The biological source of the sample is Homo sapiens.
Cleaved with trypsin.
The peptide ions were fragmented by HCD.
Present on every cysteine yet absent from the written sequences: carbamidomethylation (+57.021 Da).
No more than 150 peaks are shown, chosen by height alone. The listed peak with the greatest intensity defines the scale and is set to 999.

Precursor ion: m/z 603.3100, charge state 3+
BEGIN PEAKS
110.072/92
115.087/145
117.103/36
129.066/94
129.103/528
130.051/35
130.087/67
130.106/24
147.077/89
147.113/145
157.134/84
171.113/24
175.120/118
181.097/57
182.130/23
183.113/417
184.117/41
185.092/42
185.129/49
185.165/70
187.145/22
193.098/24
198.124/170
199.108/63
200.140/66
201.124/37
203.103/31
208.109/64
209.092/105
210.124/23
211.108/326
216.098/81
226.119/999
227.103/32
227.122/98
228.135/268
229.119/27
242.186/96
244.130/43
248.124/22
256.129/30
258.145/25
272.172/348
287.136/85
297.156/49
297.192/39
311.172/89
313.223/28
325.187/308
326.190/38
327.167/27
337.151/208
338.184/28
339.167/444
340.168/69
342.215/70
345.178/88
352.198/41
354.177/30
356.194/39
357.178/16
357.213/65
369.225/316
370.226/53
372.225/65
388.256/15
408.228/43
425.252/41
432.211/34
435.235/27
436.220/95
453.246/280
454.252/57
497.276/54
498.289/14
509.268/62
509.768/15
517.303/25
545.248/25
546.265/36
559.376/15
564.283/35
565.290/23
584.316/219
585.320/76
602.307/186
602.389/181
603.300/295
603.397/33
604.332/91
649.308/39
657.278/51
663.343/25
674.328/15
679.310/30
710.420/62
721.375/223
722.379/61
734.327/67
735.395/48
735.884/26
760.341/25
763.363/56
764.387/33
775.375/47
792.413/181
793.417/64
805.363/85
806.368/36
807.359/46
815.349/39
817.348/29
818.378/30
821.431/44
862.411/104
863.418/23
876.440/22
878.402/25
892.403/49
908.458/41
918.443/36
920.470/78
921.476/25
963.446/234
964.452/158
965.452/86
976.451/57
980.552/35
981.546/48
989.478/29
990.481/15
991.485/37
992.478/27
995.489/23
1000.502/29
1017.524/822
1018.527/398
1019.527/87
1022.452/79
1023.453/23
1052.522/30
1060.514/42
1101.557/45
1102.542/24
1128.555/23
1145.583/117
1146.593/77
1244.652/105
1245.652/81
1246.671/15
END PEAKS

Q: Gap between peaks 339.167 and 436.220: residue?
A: Gap of 97.053 observed, consistent with residue mass 97.053 for proline (P).

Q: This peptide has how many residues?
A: 16 residues in total.

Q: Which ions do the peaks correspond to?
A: 175.12 y1, 272.17 y2, 369.23 y3, 584.32 y5, 721.38 y6, 792.41 y7, 920.47 y8, 1017.52 y9, 509.27 y9(2+), 1145.58 y10, 1244.65 y11, 211.11 b2, 339.17 b3, 436.22 b4, 564.28 b5, 663.34 b6, 352.20 y3-NH3, 1000.50 y9-NH3, 1128.56 y10-NH3, 193.10 b2-H2O, 546.27 b5-H2O, 183.11 a2, 311.17 a3, 408.23 a4, 297.16 internal-PQA, 325.19 internal-VQP, 354.18 internal-QPQ, 356.19 internal-QVQ, 453.25 internal-VQPQ, 649.31 internal-PQAHSQ, 110.07 Imm-H, 184.12 a2 isotope, 326.19 internal-VQP isotope, 340.17 b3 isotope, 370.23 y3 isotope, 454.25 internal-VQPQ isotope, 509.77 y9(2+) isotope, 565.29 b5 isotope, 585.32 y5 isotope, 722.38 y6 isotope, 793.42 y7 isotope, 921.48 y8 isotope, 1018.53 y9 isotope, 1019.53 y9 2nd isotope, 1146.59 y10 isotope, 1245.65 y11 isotope

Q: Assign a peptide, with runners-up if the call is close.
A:
- [Gln->pyro-Glu]-QVQPQVQPQAHSQPPR: 99%

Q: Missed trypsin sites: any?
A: None.

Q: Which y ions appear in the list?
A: y1, y2, y3, y5, y6, y7, y8, y9, y10 and y11.

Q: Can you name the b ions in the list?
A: b2, b3, b4, b5 and b6.

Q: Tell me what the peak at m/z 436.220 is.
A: That peak, m/z 436.220, is b4: the first 4 residues (QVQP), charge 1+.